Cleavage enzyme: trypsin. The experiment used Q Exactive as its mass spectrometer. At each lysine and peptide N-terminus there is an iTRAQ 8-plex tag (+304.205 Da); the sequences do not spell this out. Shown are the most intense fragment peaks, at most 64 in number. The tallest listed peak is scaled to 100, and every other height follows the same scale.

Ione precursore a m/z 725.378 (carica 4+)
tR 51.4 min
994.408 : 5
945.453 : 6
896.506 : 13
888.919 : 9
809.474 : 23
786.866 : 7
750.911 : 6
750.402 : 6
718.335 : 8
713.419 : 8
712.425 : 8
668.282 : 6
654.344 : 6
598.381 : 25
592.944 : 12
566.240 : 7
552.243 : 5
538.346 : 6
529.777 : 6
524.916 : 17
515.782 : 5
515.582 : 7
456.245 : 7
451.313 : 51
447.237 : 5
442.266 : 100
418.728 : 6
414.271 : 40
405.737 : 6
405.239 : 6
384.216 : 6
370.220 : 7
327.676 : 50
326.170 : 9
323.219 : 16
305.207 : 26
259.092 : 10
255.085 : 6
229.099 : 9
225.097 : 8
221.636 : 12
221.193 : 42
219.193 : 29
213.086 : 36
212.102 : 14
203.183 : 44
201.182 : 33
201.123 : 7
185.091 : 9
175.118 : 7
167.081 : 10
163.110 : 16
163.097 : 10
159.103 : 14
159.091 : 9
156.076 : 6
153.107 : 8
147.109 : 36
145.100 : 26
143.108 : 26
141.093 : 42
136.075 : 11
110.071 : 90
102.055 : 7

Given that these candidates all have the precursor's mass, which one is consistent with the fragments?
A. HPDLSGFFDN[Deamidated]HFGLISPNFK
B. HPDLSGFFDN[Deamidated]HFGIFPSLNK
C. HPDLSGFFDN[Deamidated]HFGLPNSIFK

The answer is A, HPDLSGFFDN[Deamidated]HFGLISPNFK.

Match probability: 0.95
Fragment matches: 442.266: b1 | 110.071: Imm-H | 451.313: y1 | 327.676: b3^2 | 414.271: a1 | 213.086: int(PD) | 305.207: whole tag | 598.381: y2 | 809.474: y4 | 524.916: b11^3 | 212.102: int(PN) | 896.506: y5 | 592.944: b13^3 | 221.636: b1^2 | 167.081: int(SP-H2O) | 326.170: int(PDL) | 185.091: int(SP) | 888.919: b13^2 | 712.425: y3 | 718.335: b10^2 | 456.245: b6^2 | 786.866: b11^2 | 201.123: int(LS) | 405.737: y4^2 iso1 | 529.777: b7^2 | 405.239: y4^2 | 418.728: b5-H2O^2 | 945.453: b14^2 | 384.216: b4^2 | 654.344: b3 | 447.237: b6-H2O^2